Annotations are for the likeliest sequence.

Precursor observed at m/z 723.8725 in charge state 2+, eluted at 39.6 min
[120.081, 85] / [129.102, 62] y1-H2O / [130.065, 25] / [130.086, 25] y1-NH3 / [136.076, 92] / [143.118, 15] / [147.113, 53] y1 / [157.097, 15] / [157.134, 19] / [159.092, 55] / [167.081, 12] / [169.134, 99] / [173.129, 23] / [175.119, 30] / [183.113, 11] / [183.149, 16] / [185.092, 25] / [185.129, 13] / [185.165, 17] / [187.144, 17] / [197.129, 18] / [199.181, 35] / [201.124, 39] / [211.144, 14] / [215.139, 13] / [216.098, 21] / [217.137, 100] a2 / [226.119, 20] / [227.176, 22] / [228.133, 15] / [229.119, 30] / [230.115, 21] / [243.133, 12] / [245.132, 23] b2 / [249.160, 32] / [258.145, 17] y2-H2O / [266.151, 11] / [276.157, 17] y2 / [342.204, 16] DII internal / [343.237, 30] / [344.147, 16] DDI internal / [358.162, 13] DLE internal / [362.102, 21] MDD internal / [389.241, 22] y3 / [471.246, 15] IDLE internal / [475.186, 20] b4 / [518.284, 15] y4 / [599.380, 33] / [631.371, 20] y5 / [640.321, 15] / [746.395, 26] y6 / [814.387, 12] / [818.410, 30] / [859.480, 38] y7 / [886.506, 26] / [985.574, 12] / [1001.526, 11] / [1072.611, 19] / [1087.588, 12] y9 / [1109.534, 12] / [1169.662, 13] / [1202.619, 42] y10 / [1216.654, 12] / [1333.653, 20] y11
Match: IMDDIIDLELEK
Posterior probability: 0.99
Alternatives: none
Modifications: none
Chemical formula: C63H107N13O23S
Calculated monoisotopic mass: 1445.7323 Da
Mass error: -1.3 ppm
Matched intensity: 35%
Backbone bonds with an ion: 11 of 11
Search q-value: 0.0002
Measured neutral mass: 1445.730 Da

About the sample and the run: Protease: trypsin. Fragmentation: HCD; instrument: Q Exactive HF.